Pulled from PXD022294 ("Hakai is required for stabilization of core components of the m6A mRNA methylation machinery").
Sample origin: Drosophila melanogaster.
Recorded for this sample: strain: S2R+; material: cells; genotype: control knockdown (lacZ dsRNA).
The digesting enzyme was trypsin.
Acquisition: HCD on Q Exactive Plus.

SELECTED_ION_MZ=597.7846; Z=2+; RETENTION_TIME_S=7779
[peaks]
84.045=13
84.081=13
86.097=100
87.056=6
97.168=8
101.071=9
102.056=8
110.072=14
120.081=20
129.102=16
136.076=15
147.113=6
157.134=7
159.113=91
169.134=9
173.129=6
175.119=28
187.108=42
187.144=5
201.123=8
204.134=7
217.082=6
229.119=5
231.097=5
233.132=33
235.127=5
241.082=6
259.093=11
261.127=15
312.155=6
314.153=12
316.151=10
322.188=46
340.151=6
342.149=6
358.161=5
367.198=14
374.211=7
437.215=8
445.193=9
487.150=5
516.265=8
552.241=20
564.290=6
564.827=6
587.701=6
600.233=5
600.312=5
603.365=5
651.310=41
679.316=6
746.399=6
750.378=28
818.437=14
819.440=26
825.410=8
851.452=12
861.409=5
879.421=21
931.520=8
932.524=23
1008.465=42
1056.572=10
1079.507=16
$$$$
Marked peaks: 84.045: immonium E-H2O, 102.056: immonium E, 120.081: immonium F, 159.113: a2, 175.119: y1, 187.108: b2, 201.123: VE-CO internal, 229.119: VE internal, 231.097: EE-CO internal, 241.082: EE-H2O internal, 259.093: EE internal, 316.151: b3, 322.188: y2, 340.151: VEE-H2O internal, 358.161: VEE internal, 437.215: y3, 445.193: b4, 552.241: y4, 651.310: y5, 750.378: y6, 861.409: y7-H2O, 879.421: y7, 1008.465: y8
What it could be:
1) SVEEVVDDFR (prob. 99%)
Modified residues: none | Elemental formula: C51H79N13O20 | Precursor mass error: -1.5 ppm | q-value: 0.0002